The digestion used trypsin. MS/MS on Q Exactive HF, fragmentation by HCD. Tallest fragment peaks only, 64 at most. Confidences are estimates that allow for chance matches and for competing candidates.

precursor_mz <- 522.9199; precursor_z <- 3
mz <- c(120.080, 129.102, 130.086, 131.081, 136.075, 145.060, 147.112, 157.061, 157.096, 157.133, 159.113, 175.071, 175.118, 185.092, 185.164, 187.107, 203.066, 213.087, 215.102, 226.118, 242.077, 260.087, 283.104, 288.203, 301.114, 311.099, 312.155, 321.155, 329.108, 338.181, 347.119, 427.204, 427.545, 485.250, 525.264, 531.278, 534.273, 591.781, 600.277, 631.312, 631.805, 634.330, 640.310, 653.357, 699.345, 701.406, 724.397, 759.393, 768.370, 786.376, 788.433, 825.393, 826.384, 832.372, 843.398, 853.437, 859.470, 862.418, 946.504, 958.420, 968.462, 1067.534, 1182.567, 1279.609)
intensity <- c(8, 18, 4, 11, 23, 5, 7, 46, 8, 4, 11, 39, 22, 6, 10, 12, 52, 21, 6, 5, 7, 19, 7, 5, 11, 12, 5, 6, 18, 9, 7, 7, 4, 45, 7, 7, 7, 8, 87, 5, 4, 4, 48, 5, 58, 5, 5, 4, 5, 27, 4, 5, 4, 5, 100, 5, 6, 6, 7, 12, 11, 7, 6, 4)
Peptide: VGMPN(+0.98)VDEAKYNTK (prob. 99%)
Chemical formula: C67H107N17O24S
Monoisotopic mass: 1565.7396 Da
Backbone bonds with an ion: 10 of 13
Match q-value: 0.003
Residues the ladder does not order: V1-G2, Y11-T13
What each peak is:
- 147.11: y(1)
- 525.26: y(4)
- 653.36: y(5)
- 724.40: y(6)
- 853.44: y(7)
- 968.46: y(8)
- 1067.53: y(9)
- 534.27: y(9)^2
- 1182.57: y(10)
- 591.78: y(10)^2
- 1279.61: y(11)
- 640.31: y(11)^2
- 157.10: b(2)
- 130.09: y(1)-NH3
- 129.10: a(2)
- 136.08: Imm-Y